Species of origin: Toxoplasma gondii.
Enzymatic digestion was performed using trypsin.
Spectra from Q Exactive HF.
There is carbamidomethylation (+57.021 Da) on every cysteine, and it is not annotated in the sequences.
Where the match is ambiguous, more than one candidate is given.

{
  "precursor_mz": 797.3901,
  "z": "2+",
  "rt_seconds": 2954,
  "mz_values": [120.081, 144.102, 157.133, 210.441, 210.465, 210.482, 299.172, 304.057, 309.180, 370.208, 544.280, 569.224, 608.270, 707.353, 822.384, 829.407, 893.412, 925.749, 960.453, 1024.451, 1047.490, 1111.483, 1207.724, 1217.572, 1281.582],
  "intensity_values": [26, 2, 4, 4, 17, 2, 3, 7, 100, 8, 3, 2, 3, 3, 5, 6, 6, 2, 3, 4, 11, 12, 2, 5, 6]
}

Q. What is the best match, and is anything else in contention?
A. {"ALQGLSMADVNM(+15.99)TAR": "almost certain, 99%"}

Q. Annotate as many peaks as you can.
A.
m/z 608.270: y5
m/z 707.353: y6
m/z 822.384: y7
m/z 893.412: y8
m/z 1024.451: y9
m/z 1111.483: y10
m/z 1281.582: y12
m/z 370.208: b4
m/z 544.280: y5-64
m/z 960.453: y9-64
m/z 1047.490: y10-64
m/z 157.133: a2
m/z 299.172: LQG internal